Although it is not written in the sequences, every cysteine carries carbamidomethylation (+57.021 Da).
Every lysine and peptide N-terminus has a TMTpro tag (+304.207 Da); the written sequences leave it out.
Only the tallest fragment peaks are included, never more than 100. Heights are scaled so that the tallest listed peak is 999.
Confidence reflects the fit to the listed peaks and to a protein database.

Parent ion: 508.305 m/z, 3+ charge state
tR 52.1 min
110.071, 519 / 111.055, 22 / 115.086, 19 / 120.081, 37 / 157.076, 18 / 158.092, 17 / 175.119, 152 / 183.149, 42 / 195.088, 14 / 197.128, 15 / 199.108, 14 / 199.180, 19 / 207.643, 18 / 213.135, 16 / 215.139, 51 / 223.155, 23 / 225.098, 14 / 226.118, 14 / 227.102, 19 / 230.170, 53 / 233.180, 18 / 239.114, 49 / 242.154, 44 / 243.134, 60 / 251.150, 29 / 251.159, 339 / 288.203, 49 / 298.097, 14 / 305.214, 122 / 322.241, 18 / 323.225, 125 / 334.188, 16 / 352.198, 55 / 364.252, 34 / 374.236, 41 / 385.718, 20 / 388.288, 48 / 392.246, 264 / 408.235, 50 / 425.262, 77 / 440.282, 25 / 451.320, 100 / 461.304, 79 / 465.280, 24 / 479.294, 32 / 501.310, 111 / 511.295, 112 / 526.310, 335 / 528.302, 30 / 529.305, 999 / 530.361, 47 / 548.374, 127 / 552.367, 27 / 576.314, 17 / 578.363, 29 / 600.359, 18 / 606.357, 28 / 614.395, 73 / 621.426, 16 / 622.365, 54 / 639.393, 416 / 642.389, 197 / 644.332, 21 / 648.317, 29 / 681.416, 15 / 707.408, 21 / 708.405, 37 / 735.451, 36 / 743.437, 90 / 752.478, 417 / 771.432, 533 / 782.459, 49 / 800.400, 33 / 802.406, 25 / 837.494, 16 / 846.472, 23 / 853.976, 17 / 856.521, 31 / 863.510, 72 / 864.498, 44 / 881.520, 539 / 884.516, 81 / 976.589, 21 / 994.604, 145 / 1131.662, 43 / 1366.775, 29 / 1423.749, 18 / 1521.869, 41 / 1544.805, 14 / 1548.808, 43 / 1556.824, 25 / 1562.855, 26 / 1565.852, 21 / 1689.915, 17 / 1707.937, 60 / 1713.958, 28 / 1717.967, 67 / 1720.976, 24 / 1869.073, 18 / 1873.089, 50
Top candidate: SHLEIITHLR (confident)
Modified residues: only the fixed ones
Molecular formula: C62[13C]7H116N18[15N]2O18
Calculated mass: 1521.8952 Da
Bond coverage: 9 of 9
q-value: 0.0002
Stretches of unproven order: none
Fragment assignments: 110.071 [H immonium], 158.092 [y1-NH3], 175.119 [y1], 197.128 [int IT-H2O], 213.135 [y3 2+], 215.139 [int IT], 223.155 [int HL-CO], 239.114 [int TH], 243.134 [int LE], 251.150 [int HL], 288.203 [y2], 305.214 [tag ion], 334.188 [int ITH-H2O], 352.198 [int ITH], 364.252 [a1], 392.246 [b1], 408.235 [y3-NH3], 425.262 [y3], 465.280 [int IITH], 501.310 [a2], 511.295 [b2-H2O], 526.310 [y4], 529.305 [b2], 614.395 [a3], 622.365 [y5-NH3], 639.393 [y5], 642.389 [b3], 735.451 [y6-NH3], 743.437 [a4], 752.478 [y6], 771.432 [b4], 856.521 [a5], 863.510 [y7-H2O], 864.498 [y7-NH3], 881.520 [y7], 884.516 [b5], 976.589 [y8-H2O], 994.604 [y8], 1131.662 [y9]

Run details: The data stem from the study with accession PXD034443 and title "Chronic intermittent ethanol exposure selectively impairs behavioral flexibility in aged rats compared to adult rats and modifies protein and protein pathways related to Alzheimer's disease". Species sampled: Rattus norvegicus. Sample details: material: hippocampus; time: young adult (8 weeks old at start); tmt mix: ethanol gavage and water gavage rats; fraction: 7. Digestion was done with trypsin. Mass spectrometer used: Q Exactive HF.